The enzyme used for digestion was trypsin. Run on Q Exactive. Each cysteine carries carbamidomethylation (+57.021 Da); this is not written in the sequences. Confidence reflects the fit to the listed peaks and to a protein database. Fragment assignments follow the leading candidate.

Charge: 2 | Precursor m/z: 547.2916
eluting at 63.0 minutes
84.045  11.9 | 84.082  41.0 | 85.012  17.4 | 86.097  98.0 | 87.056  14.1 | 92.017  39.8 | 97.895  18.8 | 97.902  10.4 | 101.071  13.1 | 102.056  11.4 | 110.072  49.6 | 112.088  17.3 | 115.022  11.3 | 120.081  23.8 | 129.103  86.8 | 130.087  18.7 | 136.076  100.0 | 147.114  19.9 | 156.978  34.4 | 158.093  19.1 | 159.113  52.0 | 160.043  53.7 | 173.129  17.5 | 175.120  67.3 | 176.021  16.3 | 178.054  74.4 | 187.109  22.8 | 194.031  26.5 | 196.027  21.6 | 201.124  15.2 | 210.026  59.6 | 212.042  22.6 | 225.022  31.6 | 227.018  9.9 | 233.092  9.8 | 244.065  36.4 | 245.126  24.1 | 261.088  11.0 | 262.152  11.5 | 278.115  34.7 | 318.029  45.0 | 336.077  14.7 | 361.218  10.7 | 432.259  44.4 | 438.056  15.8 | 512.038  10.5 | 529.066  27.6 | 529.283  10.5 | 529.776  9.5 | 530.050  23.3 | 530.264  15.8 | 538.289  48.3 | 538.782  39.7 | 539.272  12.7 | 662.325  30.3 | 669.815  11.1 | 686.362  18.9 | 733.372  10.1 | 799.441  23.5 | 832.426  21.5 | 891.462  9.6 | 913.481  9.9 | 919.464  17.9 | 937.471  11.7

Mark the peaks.
175.12 (y1), 262.15 (y2), 361.22 (y3), 432.26 (y4), 278.12 (b2), 662.33 (b5), 733.37 (b6), 832.43 (b7), 919.46 (b8), 158.09 (y1-NH3), 245.13 (y2-NH3), 686.36 (y6-NH3), 799.44 (y7-NH3), 913.48 (y8-NH3), 261.09 (b2-NH3), 529.28 (b4-H2O), 530.26 (b4-NH3), 538.29 (precursor-H2O²⁺), 538.78 (precursor-NH3²⁺), 86.10 (Imm-L/I), 87.06 (Imm-N), 112.09 (Imm-R-NH3), 136.08 (Imm-Y)

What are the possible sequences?
  YNLRDAVSR (confidence 0.99)

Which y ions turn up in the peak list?
y1, y2, y3 and y4.